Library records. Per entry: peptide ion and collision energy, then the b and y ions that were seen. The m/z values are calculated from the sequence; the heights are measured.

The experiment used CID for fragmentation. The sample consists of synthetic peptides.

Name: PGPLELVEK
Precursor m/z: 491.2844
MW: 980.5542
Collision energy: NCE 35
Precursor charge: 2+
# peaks
147.11 / 3 "y1";
155.08 / 11 "b2";
252.13 / 4 "b3";
276.16 / 10 "y2";
365.22 / 6 "b4";
375.22 / 8 "y3";
414.25 / 100 "y7++";
442.76 / 10 "y8++";
607.34 / 9 "b6";
617.35 / 22 "y5";
706.41 / 13 "b7";
730.43 / 10 "y6";
827.49 / 64 "y7";
835.46 / 17 "b8";
884.51 / 47 "y8"

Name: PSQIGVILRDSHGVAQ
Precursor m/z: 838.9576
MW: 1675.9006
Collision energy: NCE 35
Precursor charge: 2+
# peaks
313.15 / 3 "b3";
374.20 / 2 "y4";
426.23 / 3 "b4";
483.26 / 1 "b5";
511.26 / 3 "y5";
582.32 / 4 "b6";
598.29 / 8 "y6";
626.34 / 1 "y12++";
652.36 / 10 "b12++";
680.87 / 37 "b13++";
682.89 / 2 "y13++";
695.41 / 5 "b7";
713.32 / 5 "y7";
730.40 / 51 "b14++";
746.92 / 5 "y14++";
765.92 / 100 "b15++";
790.43 / 5 "y15++";
808.49 / 5 "b8";
869.42 / 9 "y8";
964.59 / 7 "b9";
982.51 / 12 "y9";
1079.62 / 20 "b10";
1095.59 / 13 "y10";
1166.65 / 6 "b11";
1194.66 / 4 "y11";
1251.68 / 13 "y12";
1303.71 / 12 "b12";
1360.73 / 1 "b13";
1364.76 / 4 "y13";
1530.84 / 1 "b15"

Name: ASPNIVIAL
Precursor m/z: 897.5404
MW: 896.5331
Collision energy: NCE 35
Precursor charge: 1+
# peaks
483.26 / 10 "b5";
582.32 / 32 "b6";
642.42 / 1 "y6";
695.41 / 91 "b7";
739.47 / 24 "y7";
766.45 / 100 "b8";
826.50 / 5 "y8"

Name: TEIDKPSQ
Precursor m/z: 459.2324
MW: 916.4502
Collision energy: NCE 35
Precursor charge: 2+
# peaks
147.08 / 1 "y1";
231.10 / 54 "b2";
331.16 / 7 "y3";
344.18 / 12 "b3";
574.28 / 30 "y5";
587.30 / 2 "b5";
687.37 / 100 "y6";
771.39 / 3 "b7"

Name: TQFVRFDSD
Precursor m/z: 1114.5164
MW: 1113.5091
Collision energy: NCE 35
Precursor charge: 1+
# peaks
377.18 / 4 "b3";
476.25 / 2 "b4";
632.35 / 12 "b5";
639.27 / 2 "y5";
738.34 / 2 "y6";
779.42 / 2 "b6";
885.41 / 4 "y7";
894.45 / 100 "b7";
981.48 / 15 "b8"

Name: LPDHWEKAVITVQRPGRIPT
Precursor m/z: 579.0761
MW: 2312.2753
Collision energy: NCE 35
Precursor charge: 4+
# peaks
217.12 / 1 "y2";
326.17 / 2 "b3";
397.22 / 2 "b10+++";
413.25 / 2 "y11+++";
453.73 / 6 "b7++";
463.23 / 4 "b4";
463.92 / 2 "b12+++";
469.95 / 1 "y13+++";
489.25 / 7 "b8++";
506.61 / 2 "b13+++";
512.31 / 11 "y9++";
538.78 / 14 "b9++";
543.32 / 2 "y5";
555.67 / 3 "y15+++";
558.64 / 5 "b14+++";
562.83 / 18 "y10++";
595.32 / 4 "b10++";
617.69 / 7 "y16+++";
619.37 / 55 "y11++";
640.38 / 3 "y6";
645.85 / 2 "b11++";
649.31 / 2 "b5";
662.03 / 2 "b17+++";
663.38 / 24 "y17+++";
668.91 / 26 "y12++";
695.38 / 6 "b12++";
699.73 / 1 "b18+++";
701.72 / 22 "y18+++";
704.43 / 30 "y13++";
732.08 / 4 "b19+++";
734.07 / 100 "y19+++";
759.41 / 2 "b13++";
768.47 / 5 "y14++";
778.35 / 4 "b6";
832.99 / 3 "y15++";
906.45 / 3 "b7";
926.03 / 4 "y16++"

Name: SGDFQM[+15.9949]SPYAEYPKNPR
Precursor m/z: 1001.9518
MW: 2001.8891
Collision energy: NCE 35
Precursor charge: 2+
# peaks
386.21 / 11 "y3";
407.16 / 2 "b4";
514.31 / 4 "y4";
535.21 / 5 "b5";
611.36 / 100 "y5";
617.81 / 7 "y10++";
661.33 / 2 "y11++";
682.25 / 5 "b6";
734.85 / 7 "y12++";
769.28 / 7 "b7";
774.43 / 68 "y6";
798.88 / 5 "y13++";
872.41 / 82 "y14++";
903.47 / 27 "y7";
929.93 / 11 "y15++";
958.44 / 5 "y16++";
974.51 / 25 "y8";
1029.40 / 4 "b9";
1100.44 / 5 "b10";
1137.57 / 7 "y9";
1229.48 / 14 "b11";
1234.62 / 88 "y10";
1321.65 / 45 "y11";
1392.54 / 21 "b12";
1468.69 / 12 "y12";
1617.69 / 4 "b14";
1731.73 / 12 "b15"

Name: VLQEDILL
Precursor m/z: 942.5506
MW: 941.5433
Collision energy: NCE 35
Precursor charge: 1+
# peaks
358.27 / 4 "y3";
470.26 / 4 "b4";
585.29 / 10 "b5";
602.34 / 1 "y5";
698.37 / 65 "b6";
730.40 / 5 "y6";
811.46 / 100 "b7"